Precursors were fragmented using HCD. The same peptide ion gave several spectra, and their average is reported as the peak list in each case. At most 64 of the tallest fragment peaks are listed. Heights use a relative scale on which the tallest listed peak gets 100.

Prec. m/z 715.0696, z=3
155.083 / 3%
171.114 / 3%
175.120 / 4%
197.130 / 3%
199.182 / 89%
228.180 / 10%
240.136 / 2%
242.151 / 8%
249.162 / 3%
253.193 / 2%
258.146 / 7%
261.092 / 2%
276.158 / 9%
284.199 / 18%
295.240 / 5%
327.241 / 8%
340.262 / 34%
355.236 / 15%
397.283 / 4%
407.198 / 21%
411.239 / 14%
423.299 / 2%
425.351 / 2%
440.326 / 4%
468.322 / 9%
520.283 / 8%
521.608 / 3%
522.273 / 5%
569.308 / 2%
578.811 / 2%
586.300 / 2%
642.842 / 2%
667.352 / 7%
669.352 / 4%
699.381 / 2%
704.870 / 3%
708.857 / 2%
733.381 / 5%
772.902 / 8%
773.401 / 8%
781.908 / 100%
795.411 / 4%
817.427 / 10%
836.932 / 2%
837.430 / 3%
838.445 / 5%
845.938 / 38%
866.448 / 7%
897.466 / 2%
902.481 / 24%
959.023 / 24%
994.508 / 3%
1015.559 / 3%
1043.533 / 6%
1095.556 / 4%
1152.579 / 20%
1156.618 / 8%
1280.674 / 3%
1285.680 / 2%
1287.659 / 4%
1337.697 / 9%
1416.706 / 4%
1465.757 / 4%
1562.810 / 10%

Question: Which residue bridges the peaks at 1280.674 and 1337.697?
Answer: The distance between the peaks is 57.023, which fits the residue mass of glycine (G), 57.021.

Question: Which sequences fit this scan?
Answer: {"IILLGAPGAGKGTQAQFIMEK": "almost certain"}

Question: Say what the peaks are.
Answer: 155.083 [PG internal], 171.114 [LG internal], 199.182 [a2], 242.151 [LGA internal], 258.146 [y2-H2O], 261.092 [ME internal], 276.158 [y2], 284.199 [LLG internal], 340.262 [b3], 355.236 [LLGA internal], 397.283 [ILLG internal], 407.198 [y3], 411.239 [PGAGK internal], 520.283 [y4], 667.352 [y5], 669.352 [y12++], 704.870 [y13++], 733.381 [y14++], 772.902 [y15-H2O++], 773.401 [y15-NH3++], 781.908 [y15++], 795.411 [y6], 817.427 [y16++], 836.932 [y17-H2O++], 837.430 [y17-NH3++], 845.938 [y17++], 866.448 [y7], 902.481 [y18++], 959.023 [y19++], 994.508 [y8], 1015.559 [y20++], 1095.556 [y9], 1152.579 [y10], 1280.674 [y11], 1337.697 [y12], 1465.757 [y14], 1562.810 [y15]

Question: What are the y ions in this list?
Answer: y2, y3, y4, y5, y6, y7, y8, y9, y10, y11, y12, y13, y14, y15, y16, y17, y18, y19 and y20.

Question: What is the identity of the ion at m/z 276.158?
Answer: m/z 276.158: y2, the last 2 residues (EK), charge 1+.

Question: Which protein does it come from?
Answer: Adenylate kinase (adk, P69441), residues 3 to 23.